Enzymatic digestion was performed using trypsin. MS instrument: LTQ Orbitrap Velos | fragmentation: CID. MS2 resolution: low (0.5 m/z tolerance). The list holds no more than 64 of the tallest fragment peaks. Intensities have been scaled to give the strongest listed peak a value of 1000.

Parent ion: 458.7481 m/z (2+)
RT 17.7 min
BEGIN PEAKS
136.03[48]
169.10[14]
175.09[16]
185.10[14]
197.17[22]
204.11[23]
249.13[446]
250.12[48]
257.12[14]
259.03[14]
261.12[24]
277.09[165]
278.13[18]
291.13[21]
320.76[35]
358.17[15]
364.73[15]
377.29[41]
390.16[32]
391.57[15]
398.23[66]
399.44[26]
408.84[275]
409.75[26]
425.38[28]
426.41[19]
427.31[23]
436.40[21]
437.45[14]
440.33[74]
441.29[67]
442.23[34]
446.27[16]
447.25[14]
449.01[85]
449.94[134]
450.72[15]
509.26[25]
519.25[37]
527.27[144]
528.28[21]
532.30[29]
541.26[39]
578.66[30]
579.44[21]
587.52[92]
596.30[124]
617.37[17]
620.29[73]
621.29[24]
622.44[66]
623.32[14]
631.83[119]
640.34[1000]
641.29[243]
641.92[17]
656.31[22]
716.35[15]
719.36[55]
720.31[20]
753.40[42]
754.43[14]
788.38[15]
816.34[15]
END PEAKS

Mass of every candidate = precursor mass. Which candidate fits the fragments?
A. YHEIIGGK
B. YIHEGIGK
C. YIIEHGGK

C fits best.

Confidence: 0.99
What each peak is: 204.11 (y2), 249.13 (a2), 261.12 (y3), 277.09 (b2), 320.76 (y6++), 390.16 (b3), 398.23 (y4), 449.94 (precursor-H2O++), 509.26 (y5-H2O), 519.25 (b4), 527.27 (y5), 528.28 (y5 13C), 640.34 (y6), 641.29 (y6 13C), 656.31 (b5), 753.40 (y7), 754.43 (y7 13C)